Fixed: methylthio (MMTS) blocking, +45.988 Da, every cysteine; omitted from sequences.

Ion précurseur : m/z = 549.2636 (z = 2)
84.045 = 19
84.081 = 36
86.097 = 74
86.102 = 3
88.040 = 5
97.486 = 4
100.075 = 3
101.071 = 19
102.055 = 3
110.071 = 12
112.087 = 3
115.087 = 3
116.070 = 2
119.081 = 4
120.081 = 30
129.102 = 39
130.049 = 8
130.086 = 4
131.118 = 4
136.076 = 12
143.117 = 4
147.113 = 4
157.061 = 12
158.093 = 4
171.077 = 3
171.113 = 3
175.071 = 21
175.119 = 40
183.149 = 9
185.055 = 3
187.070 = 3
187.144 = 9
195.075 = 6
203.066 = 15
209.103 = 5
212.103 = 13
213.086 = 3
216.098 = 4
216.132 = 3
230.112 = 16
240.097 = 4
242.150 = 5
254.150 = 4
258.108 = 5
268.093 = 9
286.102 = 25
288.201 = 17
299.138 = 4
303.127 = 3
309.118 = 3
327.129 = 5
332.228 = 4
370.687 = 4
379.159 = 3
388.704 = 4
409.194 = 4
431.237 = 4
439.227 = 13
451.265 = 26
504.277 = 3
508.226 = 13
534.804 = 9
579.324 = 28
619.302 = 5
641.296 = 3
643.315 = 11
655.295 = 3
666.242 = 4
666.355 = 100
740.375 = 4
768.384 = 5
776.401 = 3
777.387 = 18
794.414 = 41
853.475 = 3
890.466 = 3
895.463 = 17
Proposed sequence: DSTQSQYIR
Certainty: very high
PTMs: none
Elemental formula: C45H72N14O18
Theoretical neutral mass: 1096.5149 Da
Precursor error: -2.1 ppm
Matched intensity: 61%
Cleavages seen: 7 of 8
Protein match: Trafficking protein particle complex III-specific subunit 85 (TRS85, P46944)
Organism: Saccharomyces cerevisiae
Observed mass: 1096.513 Da
Fragment ions: 666.36 = y5, 86.10 = imm(L/I), 794.41 = y6, 175.12 = y1, 579.32 = y4, 451.27 = y3, 286.10 = b3-H2O, 175.07 = a2, 101.07 = imm(Q), 84.05 = imm(Q-NH3), 777.39 = y6-NH3, 895.46 = y7, 288.20 = y2, 230.11 = TQ internal, 203.07 = b2, 439.23 = y7-H2O++, 212.10 = TQ-H2O internal, 136.08 = imm(Y), 88.04 = a1, 388.70 = y6-H2O++, 216.10 = QS internal, 158.09 = y1-NH3, 776.40 = y6-H2O, 379.16 = SQY internal, 185.06 = b2-H2O, 112.09 = imm(R-NH3)
Likely co-fragmented peptide: HAQGNFTTGIDGDKGK/3 at m/z 549.27, with 147.11 = y1, 209.10 = b2, 332.23 = y3, 504.28 = y5, 508.23 = b5, 619.30 = y6, 655.30 = b6

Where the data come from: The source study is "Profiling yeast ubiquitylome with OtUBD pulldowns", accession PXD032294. The sample material stems from Saccharomyces cerevisiae. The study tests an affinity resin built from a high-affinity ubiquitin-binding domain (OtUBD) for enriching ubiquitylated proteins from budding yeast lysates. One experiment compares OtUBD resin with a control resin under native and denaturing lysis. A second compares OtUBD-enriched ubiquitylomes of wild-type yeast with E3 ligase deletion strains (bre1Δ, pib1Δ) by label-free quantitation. The protein sample was treated with trypsin for digestion. Data were collected on Q Exactive.